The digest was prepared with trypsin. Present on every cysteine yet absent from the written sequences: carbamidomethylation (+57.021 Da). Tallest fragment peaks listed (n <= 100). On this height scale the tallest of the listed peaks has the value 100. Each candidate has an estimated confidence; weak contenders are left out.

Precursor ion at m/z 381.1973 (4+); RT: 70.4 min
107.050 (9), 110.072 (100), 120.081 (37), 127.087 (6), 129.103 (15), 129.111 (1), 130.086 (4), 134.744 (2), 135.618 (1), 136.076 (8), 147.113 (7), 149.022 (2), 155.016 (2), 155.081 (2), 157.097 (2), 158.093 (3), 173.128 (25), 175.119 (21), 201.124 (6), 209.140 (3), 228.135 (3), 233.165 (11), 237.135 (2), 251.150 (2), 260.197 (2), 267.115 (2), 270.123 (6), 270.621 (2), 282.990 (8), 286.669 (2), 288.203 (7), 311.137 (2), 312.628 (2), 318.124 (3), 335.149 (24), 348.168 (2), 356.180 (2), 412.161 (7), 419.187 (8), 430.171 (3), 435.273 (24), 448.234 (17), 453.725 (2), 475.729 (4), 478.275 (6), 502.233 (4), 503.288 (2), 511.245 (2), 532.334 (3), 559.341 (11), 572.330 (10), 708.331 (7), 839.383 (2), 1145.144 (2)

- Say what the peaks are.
  imm(H) = 110.072, imm(F) = 120.081, internal GV-CO = 129.103, imm(Y) = 136.076, internal GV = 157.097, y1-NH3 = 158.093, y1 = 175.119, internal NL = 228.135, internal LH = 251.150, y4 2+ = 286.669, y2 = 288.203, b5 2+ = 312.628, b3-H2O = 412.161, b7 2+ = 419.187, b3 = 430.171, y3 = 435.273, b8 2+ = 475.729, y8 2+ = 478.275, y4 = 572.330

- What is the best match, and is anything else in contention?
  HYEHGVNLHFIR
Estimated probability: 99%

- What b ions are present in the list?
  b3, b5, b7 and b8.

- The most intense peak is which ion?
  m/z 110.072, ion imm(H), the immonium ion of histidine.

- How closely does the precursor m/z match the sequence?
  Theory gives m/z 381.1982; the error is then -2.4 ppm.